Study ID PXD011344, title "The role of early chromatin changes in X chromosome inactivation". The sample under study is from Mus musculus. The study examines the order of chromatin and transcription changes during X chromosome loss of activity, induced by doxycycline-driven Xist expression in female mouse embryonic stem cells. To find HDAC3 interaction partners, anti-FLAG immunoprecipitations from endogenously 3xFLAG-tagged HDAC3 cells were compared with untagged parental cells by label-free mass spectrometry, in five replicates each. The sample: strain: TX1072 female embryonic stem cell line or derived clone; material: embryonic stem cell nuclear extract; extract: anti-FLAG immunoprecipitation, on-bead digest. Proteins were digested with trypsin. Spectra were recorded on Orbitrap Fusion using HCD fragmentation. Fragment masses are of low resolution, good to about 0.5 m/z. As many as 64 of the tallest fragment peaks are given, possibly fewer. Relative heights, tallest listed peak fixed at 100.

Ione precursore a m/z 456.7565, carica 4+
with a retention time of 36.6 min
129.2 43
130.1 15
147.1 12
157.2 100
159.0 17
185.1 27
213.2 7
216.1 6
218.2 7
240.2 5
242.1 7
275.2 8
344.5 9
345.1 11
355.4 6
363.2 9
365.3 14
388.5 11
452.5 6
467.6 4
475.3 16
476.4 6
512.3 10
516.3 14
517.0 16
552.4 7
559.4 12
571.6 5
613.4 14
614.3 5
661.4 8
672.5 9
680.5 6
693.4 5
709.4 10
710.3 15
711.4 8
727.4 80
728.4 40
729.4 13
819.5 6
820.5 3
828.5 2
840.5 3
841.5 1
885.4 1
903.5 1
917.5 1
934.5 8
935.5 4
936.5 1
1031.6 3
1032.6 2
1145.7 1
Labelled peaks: 147.1 y1 +K; 275.2 y2 +K; 388.5 y3 +L; 475.3 y4 +S; 661.4 y5 +W; 819.5 y7 +GT; 934.5 y8 +D; 1031.6 y9 +P; 516.3 y9²⁺; 552.4 b4; 680.5 b5 +K; 129.2 y1-H2O; 710.3 b12-NH3²⁺ or b12-H2O²⁺; 452.5 precursor-H2O⁴⁺; 159.0 immonium W; 476.4 y4 iso1; 820.5 y7 iso1; 935.5 y8 iso1; 1032.6 y9 iso1
Sequence: KFFEKLPDGTWSLKK
Confidence: 99%
PTMs: none
Matched intensity: 30%
Cleavages seen: 10 of 14
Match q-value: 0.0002